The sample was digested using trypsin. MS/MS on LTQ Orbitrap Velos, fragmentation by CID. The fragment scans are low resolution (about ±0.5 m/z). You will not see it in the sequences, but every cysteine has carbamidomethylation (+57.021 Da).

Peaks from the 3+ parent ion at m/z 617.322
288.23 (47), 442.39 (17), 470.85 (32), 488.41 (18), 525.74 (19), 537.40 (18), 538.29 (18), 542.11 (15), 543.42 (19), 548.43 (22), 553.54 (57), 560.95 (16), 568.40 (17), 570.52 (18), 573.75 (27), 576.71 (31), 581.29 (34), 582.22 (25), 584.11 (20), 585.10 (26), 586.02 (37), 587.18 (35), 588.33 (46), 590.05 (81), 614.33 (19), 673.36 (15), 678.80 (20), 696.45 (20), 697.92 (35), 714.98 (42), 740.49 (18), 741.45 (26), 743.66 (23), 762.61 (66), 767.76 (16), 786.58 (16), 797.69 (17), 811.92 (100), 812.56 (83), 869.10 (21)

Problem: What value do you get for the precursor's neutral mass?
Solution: Evaluating 3 × (m/z − 1.00728) gives 1848.944 Da.

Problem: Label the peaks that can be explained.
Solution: 470.85 is y(8)^2+, 576.71 is y(10)^2+ +VI, 762.61 is y(13)^2+ +DQK, 811.92 is y(14)^2+ +V, 869.10 is y(15)^2+ +N, 584.11 is b(11)^2+

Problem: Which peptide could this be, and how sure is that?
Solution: LNVDQKVIQAGM(+15.99)FDQK - 0.99